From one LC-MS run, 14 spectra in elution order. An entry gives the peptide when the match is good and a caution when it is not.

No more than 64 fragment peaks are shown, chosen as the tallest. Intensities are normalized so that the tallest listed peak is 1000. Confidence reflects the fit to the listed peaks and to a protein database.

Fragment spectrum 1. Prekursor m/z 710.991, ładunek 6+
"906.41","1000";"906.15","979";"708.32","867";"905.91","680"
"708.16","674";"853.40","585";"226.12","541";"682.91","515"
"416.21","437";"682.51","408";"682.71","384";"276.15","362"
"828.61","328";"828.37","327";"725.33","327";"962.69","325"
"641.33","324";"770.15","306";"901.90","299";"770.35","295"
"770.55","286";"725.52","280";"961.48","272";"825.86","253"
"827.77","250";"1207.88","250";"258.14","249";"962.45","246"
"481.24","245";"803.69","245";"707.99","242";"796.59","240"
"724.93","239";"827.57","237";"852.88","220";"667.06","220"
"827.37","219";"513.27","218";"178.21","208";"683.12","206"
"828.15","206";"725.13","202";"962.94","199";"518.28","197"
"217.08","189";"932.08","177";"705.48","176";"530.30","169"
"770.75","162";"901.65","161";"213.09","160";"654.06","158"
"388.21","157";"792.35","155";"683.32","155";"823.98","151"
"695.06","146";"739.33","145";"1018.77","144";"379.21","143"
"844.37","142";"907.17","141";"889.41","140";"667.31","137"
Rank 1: no confident match

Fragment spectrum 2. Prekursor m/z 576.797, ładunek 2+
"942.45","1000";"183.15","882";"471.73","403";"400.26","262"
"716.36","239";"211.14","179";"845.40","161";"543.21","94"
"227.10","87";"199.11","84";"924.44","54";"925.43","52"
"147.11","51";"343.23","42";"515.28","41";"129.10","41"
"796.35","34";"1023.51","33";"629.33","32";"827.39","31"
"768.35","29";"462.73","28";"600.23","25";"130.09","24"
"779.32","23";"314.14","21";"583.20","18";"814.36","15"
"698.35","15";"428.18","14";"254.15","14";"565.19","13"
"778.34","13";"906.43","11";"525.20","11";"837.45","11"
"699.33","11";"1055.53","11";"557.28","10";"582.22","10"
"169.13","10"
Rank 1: KVTAETDFNK - 50%
Fragment annotation: y1 (147.11); y8 (925.43); b4 (400.26); y1-H2O (129.10); y1-NH3 (130.09); b2-NH3 (211.14)

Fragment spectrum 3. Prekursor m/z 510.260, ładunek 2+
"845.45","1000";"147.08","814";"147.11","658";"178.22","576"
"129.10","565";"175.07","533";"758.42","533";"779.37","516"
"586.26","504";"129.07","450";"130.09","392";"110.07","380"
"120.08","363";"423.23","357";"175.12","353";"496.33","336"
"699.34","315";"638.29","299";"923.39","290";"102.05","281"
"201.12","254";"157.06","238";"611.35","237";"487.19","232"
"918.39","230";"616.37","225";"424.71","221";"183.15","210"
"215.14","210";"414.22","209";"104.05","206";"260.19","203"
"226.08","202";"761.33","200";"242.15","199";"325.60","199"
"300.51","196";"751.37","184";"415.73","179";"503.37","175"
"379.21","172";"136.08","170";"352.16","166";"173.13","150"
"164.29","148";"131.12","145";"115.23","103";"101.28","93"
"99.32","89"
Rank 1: no confident match

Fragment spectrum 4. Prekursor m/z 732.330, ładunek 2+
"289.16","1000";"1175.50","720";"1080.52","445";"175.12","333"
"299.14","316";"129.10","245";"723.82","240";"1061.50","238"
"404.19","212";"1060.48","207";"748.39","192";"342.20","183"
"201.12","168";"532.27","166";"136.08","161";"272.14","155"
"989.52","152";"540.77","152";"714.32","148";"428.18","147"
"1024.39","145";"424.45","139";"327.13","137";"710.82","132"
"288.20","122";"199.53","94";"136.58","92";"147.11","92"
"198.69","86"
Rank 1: not identified

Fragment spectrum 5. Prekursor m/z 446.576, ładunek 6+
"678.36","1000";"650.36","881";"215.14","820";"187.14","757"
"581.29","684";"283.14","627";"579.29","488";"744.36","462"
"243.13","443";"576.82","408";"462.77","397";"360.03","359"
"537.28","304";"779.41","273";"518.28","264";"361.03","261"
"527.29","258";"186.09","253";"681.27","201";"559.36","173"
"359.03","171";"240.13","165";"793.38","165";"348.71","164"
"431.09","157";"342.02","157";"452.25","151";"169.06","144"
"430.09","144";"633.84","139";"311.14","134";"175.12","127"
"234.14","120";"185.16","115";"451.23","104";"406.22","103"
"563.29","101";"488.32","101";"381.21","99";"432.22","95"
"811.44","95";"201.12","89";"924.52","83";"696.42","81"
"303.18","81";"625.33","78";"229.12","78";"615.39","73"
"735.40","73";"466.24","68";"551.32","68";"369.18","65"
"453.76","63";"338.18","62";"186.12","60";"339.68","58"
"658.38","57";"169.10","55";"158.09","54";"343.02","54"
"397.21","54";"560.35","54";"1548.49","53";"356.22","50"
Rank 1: unidentified

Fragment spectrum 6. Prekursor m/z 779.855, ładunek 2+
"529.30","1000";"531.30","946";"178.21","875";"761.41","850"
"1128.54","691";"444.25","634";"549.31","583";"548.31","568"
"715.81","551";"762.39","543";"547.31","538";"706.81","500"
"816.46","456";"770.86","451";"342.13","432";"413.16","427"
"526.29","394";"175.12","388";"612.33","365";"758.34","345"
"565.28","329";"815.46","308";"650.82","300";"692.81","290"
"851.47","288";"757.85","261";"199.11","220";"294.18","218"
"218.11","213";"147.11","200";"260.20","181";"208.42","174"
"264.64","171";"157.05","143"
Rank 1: not identified

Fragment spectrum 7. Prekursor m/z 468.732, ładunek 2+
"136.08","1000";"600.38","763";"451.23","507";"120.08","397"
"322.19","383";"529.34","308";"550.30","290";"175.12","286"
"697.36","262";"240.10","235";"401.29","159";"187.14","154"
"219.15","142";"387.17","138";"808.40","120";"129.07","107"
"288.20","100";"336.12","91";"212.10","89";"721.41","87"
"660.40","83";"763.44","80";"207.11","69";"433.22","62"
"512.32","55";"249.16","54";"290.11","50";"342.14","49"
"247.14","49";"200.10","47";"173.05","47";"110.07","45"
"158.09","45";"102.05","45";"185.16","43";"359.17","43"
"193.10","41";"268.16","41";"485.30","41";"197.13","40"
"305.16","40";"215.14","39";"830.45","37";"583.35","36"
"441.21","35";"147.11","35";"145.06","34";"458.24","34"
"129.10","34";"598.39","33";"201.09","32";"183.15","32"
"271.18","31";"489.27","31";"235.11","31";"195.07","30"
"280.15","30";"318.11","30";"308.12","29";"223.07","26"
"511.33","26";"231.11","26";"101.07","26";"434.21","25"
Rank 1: QPYPFER - 20%; or QYPPEFR - 15%
Another sequence also explains some of the peaks.
Fragment annotation (top candidate): y1 (175.12); y3 (451.23); y6 (808.40); y1-NH3 (158.09); y3-H2O (433.22); y3-NH3 (434.21); a1 (101.07); Imm-E (102.05); Imm-F (120.08); Imm-Y (136.08)
Likely co-fragmented peptide: DGYAQILR/2 at m/z 468.25, with b2 (173.05); y2 (288.20); b3 (336.12); y3 (401.29); y4 (529.34); y5 (600.38); y6 (763.44)

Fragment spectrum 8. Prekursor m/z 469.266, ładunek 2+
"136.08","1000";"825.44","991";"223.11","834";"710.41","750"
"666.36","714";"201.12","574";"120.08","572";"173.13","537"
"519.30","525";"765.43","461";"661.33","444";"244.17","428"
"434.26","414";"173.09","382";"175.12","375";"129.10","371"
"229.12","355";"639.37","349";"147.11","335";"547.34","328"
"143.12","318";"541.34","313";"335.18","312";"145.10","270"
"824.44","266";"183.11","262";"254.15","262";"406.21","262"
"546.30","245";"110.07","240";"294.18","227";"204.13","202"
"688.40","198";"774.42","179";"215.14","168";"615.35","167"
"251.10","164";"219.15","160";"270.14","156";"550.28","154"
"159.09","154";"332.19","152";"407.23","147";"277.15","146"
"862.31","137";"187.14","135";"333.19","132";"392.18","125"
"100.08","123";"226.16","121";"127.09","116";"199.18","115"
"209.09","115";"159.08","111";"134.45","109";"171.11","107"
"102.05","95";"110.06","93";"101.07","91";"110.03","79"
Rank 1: unidentified
Several fragments fit a peptide of similar m/z: ATVFLAMGK/2 at m/z 469.26, with y1 (147.11); b2 (173.09); y2 (204.13); y3 (335.18); y4 (406.21); y5 (519.30); y6 (666.36); y7 (765.43)

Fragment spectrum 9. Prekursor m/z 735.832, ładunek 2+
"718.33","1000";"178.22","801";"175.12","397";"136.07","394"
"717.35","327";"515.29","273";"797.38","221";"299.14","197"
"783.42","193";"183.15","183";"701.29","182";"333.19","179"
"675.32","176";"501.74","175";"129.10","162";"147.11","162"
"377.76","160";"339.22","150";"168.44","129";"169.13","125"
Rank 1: no confident match

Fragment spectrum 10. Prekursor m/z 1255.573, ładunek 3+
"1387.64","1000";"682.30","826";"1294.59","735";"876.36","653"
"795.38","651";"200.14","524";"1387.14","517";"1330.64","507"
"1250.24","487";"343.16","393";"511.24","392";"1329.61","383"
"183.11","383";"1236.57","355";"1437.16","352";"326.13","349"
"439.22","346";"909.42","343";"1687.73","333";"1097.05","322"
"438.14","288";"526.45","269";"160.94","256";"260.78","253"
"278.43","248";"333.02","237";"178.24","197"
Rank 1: none found

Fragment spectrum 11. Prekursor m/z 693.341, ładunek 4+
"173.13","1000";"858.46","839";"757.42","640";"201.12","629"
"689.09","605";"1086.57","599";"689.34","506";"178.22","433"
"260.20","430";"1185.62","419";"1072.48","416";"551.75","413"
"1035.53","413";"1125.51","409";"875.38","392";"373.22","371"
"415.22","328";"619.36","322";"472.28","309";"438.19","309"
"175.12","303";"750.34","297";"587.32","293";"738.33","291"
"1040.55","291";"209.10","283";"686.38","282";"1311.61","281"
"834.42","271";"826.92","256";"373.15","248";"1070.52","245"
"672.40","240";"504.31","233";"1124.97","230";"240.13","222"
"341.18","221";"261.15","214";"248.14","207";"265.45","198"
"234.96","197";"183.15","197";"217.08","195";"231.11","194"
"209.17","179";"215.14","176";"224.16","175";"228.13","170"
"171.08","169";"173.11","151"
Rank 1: no peptide assigned

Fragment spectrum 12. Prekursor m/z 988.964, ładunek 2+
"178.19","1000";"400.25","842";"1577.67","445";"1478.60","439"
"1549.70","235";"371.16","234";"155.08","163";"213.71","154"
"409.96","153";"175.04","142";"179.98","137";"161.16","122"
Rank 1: GPGAC(+57.02)EESNHLLLNGGSHK - 35%
Fragment annotation: b2 (155.08); b15 (1549.70)

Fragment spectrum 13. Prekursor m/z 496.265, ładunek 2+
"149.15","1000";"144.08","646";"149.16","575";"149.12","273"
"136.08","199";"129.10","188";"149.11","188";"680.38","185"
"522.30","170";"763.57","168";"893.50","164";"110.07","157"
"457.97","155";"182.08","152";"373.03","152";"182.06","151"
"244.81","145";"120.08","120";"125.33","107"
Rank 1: no reliable match

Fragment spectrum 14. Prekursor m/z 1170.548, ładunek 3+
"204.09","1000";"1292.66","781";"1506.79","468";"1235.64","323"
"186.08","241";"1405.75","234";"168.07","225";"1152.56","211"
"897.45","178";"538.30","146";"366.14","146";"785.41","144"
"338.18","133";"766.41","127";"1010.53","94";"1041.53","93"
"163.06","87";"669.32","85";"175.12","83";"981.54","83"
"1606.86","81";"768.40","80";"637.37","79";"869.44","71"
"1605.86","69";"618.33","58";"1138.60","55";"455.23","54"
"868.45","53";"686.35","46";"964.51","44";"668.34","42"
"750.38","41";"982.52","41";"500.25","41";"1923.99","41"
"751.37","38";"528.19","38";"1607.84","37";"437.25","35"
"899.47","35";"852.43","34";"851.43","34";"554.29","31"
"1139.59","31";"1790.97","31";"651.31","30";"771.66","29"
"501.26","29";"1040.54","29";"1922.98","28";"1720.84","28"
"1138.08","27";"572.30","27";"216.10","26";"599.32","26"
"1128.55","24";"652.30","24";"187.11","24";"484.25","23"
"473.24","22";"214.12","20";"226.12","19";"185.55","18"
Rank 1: no confident match

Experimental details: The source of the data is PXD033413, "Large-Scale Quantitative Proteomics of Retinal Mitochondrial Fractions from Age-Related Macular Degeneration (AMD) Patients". Source organism: Homo sapiens. The sample: material: retinal pigment epithelium, organelle-enriched fraction; clinical group: no AMD (Minnesota Grading System stage 1). enzyme=trypsin. Measured on Orbitrap Fusion Lumos.